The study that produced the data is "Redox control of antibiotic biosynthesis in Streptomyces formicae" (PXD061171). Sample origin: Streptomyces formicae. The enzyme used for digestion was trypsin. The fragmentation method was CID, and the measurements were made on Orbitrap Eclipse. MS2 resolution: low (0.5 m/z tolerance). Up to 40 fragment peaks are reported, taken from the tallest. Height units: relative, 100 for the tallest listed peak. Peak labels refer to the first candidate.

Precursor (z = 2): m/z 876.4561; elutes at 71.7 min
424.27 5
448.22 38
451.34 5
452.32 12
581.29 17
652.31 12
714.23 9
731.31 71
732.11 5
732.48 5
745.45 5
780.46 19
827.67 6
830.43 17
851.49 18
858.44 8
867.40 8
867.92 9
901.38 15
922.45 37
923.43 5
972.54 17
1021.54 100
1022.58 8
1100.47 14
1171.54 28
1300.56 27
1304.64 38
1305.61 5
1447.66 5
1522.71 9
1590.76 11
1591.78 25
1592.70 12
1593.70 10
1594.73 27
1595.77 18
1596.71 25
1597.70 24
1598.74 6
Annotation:
424.27	a1
448.22	y3
451.34	y8^2
452.32	b1
581.29	b2
652.31	b3
714.23	y6-NH3
731.31	y6
732.11	y6 M+1
780.46	b4
830.43	y7
851.49	b5
867.40	parent-H2O^2
901.38	y8
922.45	b6
923.43	b6 M+1
972.54	y9
1021.54	b7
1022.58	b7 M+1
1100.47	y10
1171.54	y11
1300.56	y12
1304.64	b10
1305.61	b10 M+1
Plausible peptides:
* (+304.21)-FEAQAAVPADWSR	near certain
Modifications: a TMTpro tag on the N-terminus; Molecular formula: C73[13C]7H119N19[15N]2O23; Error: +0.8 ppm; Matched intensity: 72%; Species: Streptomyces formicae; Order not shown by the fragments: P8-D10, W11-R13